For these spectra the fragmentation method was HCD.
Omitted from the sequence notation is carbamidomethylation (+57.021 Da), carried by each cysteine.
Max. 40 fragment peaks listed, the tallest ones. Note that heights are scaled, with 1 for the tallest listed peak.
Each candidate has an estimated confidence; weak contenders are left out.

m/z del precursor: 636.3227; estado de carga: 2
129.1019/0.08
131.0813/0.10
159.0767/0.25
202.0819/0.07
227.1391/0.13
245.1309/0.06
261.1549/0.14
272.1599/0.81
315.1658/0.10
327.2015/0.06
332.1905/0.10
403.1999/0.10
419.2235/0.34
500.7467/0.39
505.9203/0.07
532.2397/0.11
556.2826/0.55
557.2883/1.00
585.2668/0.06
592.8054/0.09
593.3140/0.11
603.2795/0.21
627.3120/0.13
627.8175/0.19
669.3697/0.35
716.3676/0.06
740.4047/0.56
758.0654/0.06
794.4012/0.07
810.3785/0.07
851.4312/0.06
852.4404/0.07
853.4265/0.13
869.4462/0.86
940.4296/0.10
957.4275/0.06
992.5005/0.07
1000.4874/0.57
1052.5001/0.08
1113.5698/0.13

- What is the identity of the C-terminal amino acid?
  That is lysine (K).

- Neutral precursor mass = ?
  It is 1270.631 Da, since (m/z − 1.00728) × 2 gives that value.

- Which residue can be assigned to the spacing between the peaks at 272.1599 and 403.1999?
  The observed gap, 131.0400, agrees with the residue mass of methionine (M), 131.0405.

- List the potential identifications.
  SALMEAIHSAGGK [99%]

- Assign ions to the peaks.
  557.2883 (y_11++); 869.4462 (y_9); 272.1599 (b_3); 1000.4874 (y_10); 740.4047 (y_8); 556.2826 (y_6); 500.7467 (y_10++); 669.3697 (y_7); 419.2235 (y_5); 159.0767 (b_2); 603.2795 (b_6); 627.8175 (precursor-H2O++ M+1); 261.1549 (y_3); 627.3120 (precursor-H2O++); 853.4265 (b_8); 1113.5698 (y_11); 532.2397 (b_5); 403.1999 (b_4); 131.0813 (a_2); 315.1658 (y_4-NH3); 332.1905 (y_4); 592.8054 (y_12++); 129.1019 (y_1-H2O); 851.4312 (y_9-H2O); 585.2668 (b_6-H2O); 716.3676 (b_7); 245.1309 (internal-LM)